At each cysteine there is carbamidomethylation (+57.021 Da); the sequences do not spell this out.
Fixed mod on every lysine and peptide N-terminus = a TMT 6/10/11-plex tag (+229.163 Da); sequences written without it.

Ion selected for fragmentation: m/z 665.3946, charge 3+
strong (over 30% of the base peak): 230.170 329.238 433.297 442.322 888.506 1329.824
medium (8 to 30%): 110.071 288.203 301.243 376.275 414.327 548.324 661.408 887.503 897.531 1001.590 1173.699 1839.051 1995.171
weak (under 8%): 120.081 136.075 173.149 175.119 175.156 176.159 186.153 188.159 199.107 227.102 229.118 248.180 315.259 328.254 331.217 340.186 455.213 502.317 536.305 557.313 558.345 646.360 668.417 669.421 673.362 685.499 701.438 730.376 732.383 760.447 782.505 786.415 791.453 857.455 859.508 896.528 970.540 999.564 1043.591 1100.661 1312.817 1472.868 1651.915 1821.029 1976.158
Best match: ISQVVTEKEFLSR (prob. 25%) or GGGGGNAREYKIK (prob. 10%)
Precursor neutral mass: 1993.162 Da
Interpreted peaks for the first candidate: 120.081 is F immonium, 175.119 is y1, 230.170 is tag ion, 315.259 is a1, 558.345 is b3, 1472.868 is b9, 1651.915 is y12

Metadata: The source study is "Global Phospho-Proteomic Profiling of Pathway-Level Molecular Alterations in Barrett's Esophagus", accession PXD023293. Species sampled: Homo sapiens. Cleaved with trypsin. Spectrometer: Q Exactive HF-X. Note that fragments of known charge are reported as if singly charged.